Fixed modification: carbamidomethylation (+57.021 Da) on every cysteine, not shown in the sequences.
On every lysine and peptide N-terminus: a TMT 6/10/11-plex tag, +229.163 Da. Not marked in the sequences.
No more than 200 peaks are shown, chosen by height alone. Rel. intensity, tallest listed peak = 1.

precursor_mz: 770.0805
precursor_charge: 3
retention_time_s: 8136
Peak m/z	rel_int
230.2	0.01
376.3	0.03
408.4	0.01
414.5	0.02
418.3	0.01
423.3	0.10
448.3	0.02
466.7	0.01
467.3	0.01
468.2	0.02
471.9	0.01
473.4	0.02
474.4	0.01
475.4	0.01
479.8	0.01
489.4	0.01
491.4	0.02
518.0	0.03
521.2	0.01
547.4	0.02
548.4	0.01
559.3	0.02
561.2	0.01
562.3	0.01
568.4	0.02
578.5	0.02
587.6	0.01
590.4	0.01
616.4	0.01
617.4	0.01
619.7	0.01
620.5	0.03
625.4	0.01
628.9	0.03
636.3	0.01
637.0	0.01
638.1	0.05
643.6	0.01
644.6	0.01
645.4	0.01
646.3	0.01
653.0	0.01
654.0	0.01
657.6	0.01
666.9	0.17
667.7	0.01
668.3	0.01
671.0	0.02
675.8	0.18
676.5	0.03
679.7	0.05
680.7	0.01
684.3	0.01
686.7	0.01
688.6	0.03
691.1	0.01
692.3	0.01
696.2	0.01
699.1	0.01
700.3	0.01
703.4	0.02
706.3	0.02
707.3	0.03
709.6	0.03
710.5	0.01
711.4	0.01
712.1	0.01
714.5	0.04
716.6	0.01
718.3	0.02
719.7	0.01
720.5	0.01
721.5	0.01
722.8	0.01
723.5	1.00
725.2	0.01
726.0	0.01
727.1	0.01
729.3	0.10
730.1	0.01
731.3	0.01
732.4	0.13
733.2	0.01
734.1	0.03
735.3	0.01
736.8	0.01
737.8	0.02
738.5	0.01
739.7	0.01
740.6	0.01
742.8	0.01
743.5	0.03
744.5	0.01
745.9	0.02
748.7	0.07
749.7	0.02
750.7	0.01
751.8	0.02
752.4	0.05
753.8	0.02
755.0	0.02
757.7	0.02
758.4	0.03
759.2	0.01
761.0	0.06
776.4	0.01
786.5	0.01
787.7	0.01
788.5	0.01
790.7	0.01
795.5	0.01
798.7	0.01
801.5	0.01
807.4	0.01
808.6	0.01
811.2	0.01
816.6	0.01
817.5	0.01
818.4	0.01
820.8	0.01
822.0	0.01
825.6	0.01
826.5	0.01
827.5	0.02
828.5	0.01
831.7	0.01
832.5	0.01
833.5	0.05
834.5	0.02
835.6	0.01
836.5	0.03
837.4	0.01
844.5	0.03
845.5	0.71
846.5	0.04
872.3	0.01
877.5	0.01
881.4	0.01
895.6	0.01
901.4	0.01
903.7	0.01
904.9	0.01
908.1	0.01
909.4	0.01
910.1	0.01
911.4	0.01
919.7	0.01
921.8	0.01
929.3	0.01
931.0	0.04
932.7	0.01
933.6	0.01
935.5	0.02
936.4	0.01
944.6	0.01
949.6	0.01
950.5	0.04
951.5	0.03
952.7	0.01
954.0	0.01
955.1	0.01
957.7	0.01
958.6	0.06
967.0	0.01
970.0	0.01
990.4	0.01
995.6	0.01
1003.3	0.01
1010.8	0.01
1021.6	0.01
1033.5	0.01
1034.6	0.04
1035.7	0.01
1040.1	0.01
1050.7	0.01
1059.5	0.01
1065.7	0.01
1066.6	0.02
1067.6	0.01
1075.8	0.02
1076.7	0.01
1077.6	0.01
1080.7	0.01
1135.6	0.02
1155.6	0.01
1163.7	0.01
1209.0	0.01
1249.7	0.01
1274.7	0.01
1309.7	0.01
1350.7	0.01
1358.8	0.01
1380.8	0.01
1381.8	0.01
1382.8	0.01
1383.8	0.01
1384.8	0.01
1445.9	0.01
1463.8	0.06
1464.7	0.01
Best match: CFEAVVVTNTIPQEDK
Match confidence: firm, 99%
Chemical formula: C96[13C]8H168N22[15N]2O32S; Mass error: +0.5 ppm; Explained intensity: 53%; Cleavages seen: 8 of 15; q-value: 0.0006; Specificity: one end was not made by the enzyme; Order not fixed by the main ion series: C1-V5, N9-T10, P12-Q13
Annotation:
376.3: y1
491.4: y2
620.5: y3
845.5: y5
423.3: y5(2+)
958.6: y6
638.1: y9(2+)
836.5: b5
1034.6: b7
568.4: b8(2+)
675.8: b10(2+)
1463.8: b11
732.4: b11(2+)
628.9: y9-H2O(2+)
666.9: b10-H2O(2+)
723.5: b11-H2O(2+)
837.4: b5+i
846.5: y5+i
1035.7: b7+i
1464.7: b11+i

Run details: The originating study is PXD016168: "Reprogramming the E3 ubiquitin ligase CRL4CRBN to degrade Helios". Taxonomy: Homo sapiens. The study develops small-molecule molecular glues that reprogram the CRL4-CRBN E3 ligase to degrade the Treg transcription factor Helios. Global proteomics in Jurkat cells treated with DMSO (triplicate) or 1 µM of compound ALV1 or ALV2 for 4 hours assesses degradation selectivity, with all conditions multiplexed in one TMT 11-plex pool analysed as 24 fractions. The protease here was trypsin. Data were collected with CID fragmentation on Orbitrap Fusion Lumos. MS2 resolution: low (0.5 m/z tolerance).